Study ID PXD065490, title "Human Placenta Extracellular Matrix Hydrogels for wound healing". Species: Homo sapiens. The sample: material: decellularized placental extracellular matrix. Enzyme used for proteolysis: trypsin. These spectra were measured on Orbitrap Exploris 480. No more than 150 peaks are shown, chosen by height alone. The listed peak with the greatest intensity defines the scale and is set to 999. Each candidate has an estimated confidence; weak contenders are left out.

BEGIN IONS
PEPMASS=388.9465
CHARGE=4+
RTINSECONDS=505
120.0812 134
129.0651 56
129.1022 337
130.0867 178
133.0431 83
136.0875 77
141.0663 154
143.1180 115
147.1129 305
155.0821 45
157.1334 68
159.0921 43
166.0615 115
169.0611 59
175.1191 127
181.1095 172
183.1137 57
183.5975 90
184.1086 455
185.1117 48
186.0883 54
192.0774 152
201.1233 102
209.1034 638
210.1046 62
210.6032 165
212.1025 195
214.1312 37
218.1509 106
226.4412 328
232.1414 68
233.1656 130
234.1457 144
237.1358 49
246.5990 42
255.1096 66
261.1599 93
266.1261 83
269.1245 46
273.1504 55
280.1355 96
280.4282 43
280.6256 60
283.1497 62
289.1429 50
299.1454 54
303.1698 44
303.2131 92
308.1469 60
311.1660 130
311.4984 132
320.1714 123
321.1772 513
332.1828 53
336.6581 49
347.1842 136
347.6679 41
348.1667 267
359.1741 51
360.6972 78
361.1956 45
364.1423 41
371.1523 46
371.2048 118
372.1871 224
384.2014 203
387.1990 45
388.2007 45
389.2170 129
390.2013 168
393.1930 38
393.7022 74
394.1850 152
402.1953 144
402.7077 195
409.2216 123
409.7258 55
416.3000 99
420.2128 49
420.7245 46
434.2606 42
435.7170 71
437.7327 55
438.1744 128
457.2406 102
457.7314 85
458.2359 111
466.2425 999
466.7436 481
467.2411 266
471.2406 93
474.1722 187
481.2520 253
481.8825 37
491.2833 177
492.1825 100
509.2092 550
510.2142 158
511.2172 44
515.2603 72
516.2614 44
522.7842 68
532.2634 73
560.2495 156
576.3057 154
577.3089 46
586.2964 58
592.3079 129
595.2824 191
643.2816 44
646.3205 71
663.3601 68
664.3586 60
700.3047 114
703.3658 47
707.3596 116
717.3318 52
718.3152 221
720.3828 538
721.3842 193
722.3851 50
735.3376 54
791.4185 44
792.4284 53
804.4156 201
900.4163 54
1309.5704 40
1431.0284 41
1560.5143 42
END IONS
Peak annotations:
147.1129	y1
303.2131	y2
416.3000	y3
663.3601	y5
332.1828	y5++
720.3828	y6
360.6972	y6++
791.4185	y7
437.7327	y8++
466.2425	y9++
311.1660	y9+++
522.7842	y10++
387.1990	y11+++
209.1034	b2
266.1261	b3
394.1850	b4
509.2092	b5
255.1096	b5++
129.1022	y1-H2O
130.0867	y1-NH3
703.3658	y6-NH3
457.2406	y9-H2O++
457.7314	y9-NH3++
492.1825	b5-NH3
246.5990	b5-NH3++
181.1095	a2
212.1025	int. GT(-h2o)A
269.1245	int. GT(-h2o)AG
438.1744	int. HGQD
133.0431	immonium C(cam)
210.1046	b2 isotope
311.4984	y9+++ isotope
361.1956	y6++ isotope
466.7436	y9++ isotope
467.2411	y9++ 2nd isotope
510.2142	b5 isotope
511.2172	b5 2nd isotope
664.3586	y5 isotope
721.3842	y6 isotope
722.3851	y6 2nd isotope
Likeliest peptide: AHGQDLGT(-h2o)AGSC(cam)LRK
Confidence: 90%
Lower-ranked matches: none
Theoretical neutral mass: 1551.7576 Da | Error: -0.5 ppm | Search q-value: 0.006 | Protein: Collagen alpha-1(IV) chain (COL4A1, P02462) | Organism: Homo sapiens